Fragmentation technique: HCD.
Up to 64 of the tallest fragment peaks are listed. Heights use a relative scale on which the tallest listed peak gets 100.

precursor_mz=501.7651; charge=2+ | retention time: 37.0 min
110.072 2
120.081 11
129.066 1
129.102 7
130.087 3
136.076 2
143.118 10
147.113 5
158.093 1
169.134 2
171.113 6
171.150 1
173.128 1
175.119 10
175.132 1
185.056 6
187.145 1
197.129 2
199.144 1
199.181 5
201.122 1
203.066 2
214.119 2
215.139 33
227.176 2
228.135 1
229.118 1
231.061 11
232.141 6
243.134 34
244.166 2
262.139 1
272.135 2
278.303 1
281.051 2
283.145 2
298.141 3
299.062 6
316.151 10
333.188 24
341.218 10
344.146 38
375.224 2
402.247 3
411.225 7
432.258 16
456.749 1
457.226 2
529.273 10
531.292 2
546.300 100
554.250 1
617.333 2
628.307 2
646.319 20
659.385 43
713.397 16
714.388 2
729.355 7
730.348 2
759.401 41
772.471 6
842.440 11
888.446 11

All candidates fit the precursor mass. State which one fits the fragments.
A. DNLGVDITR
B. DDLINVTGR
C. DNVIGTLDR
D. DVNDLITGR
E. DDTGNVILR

B (DDLINVTGR). Looking at matched b and y ions, we get 1 for A, 10 for B, 2 for C, 3 for D and 3 for E.

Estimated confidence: almost certain
Peak annotations: y5 at 546.300, y6 at 659.385, b3 at 344.146, y3 at 333.188, y4 at 432.258, b2 at 231.061, y1 at 175.119, y5-NH3 at 529.273, internal LIN at 341.218, a3 at 316.151, y2 at 232.141, y7 at 772.471, internal LI-CO at 199.181, b4 at 457.226, internal LI at 227.176, a2 at 203.066, internal NV at 214.119, y1-NH3 at 158.093, internal VT at 201.122, internal VT-CO at 173.128, b5-NH3 at 554.250, internal DL at 229.118, internal IN at 228.135